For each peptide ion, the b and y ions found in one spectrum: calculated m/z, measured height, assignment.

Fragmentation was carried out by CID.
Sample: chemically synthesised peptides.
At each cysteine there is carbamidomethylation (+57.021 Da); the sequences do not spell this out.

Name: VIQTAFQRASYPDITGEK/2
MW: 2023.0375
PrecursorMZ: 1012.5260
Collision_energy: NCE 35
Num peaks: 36
333.177 5 y3
434.225 16 y4
513.303 1 b5
547.309 32 y5
660.372 2 b6
662.336 4 y6
681.862 1 b12^2+
682.844 2 y12^2+
756.378 4 y13^2+
759.388 64 y7
788.430 1 b7
791.897 3 y14^2+
795.917 2 b14^2+
842.420 9 y15^2+
846.441 2 b15^2+
874.952 1 b16^2+
906.450 21 y16^2+
922.452 16 y8
939.473 4 b17^2+
944.531 18 b8
962.992 6 y17^2+
1080.521 9 y10
1102.600 23 b10
1236.622 9 y11
1265.664 100 b11
1362.716 3 b12
1364.680 5 y12
1477.743 53 b13
1511.749 10 y13
1582.786 4 y14
1590.828 17 b14
1683.834 3 y15
1691.875 13 b15
1748.897 4 b16
1811.892 2 y16
1877.939 5 b17

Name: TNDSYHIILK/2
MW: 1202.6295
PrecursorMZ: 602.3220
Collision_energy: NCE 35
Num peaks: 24
216.098 19 b2
260.197 32 y2
312.216 2 y5^2+
331.125 26 b3
373.281 43 y3
393.747 5 y6^2+
416.185 2 b7^2+
418.157 10 b4
437.263 19 y7^2+
472.727 5 b8^2+
486.365 58 y4
494.777 84 y8^2+
529.269 15 b9^2+
551.798 69 y9^2+
581.220 11 b5
623.424 60 y5
718.279 24 b6
786.487 54 y6
831.363 42 b7
873.519 77 y7
944.447 50 b8
988.546 100 y8
1057.531 61 b9
1102.589 3 y9

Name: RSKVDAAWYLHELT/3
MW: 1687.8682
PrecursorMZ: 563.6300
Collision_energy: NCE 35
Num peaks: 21
293.669 10 b5^2+
306.671 2 y5^2+
329.188 5 b6^2+
364.706 10 b7^2+
457.746 10 b8^2+
471.304 7 b4
481.243 7 y7^2+
499.251 10 y4
516.761 2 y8^2+
539.277 10 b9^2+
552.280 12 y9^2+
586.331 5 b5
595.819 10 b10^2+
612.335 7 y5
657.368 7 b6
664.349 29 b11^2+
728.405 39 b7
728.870 34 b12^2+
775.398 17 y6
785.412 100 b13^2+
961.478 10 y7

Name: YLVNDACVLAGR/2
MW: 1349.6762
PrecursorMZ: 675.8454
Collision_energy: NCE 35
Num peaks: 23
232.140 23 y2
277.155 44 b2
303.178 29 y3
373.703 12 y7^2+
376.223 13 b3
416.262 50 y4
431.216 10 y8^2+
488.237 17 y9^2+
490.266 23 b4
515.330 38 y5
537.772 52 y10^2+
594.314 33 y11^2+
605.293 37 b5
746.398 52 y7
836.361 13 b7
861.425 38 y8
935.429 23 b8
975.468 100 y9
1048.513 17 b9
1074.536 67 y10
1119.550 21 b10
1176.572 6 b11
1187.620 6 y11

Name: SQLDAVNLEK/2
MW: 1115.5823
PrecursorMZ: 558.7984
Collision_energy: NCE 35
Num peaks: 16
216.098 44 b2
276.155 3 y2
301.679 1 y5^2+
329.182 17 b3
389.239 3 y3
444.209 7 b4
503.282 18 y4
515.246 9 b5
602.351 14 y5
614.314 10 b6
673.388 14 y6
728.357 2 b7
788.415 55 y7
841.441 3 b8
901.499 100 y8
970.484 5 b9

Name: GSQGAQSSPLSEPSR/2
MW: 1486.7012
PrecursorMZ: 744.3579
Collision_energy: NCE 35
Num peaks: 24
273.119 3 b3
330.141 2 b4
359.204 70 y3
401.178 9 b5
488.246 28 y4
529.237 11 b6
575.278 29 y5
579.791 5 y11^2+
608.302 3 y12^2+
616.269 14 b7
672.331 28 y13^2+
688.362 4 y6
703.301 28 b8
715.847 3 y14^2+
785.415 100 y7
872.447 63 y8
913.437 12 b10
959.479 79 y9
1000.469 14 b11
1087.538 45 y10
1129.512 48 b12
1158.575 7 y11
1215.596 20 y12
1313.597 3 b14

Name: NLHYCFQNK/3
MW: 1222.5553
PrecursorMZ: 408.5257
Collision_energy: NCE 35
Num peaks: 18
147.113 6 y1
183.100 4 b3^2+
228.134 6 b2
261.156 15 y2
268.645 4 y4^2+
344.647 13 b5^2+
348.660 3 y5^2+
365.193 9 b3
389.214 100 y3
418.181 3 b6^2+
430.192 15 y6^2+
482.211 9 b7^2+
498.721 87 y7^2+
528.257 3 b4
536.283 28 y4
539.232 6 b8^2+
555.263 54 y8^2+
688.287 7 b5

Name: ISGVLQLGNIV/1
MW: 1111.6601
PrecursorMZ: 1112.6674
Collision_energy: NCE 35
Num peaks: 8
598.356 6 b6
643.377 4 y6
711.440 9 b7
756.461 3 y7
768.461 3 b8
882.504 16 b9
912.551 2 y9
995.588 100 b10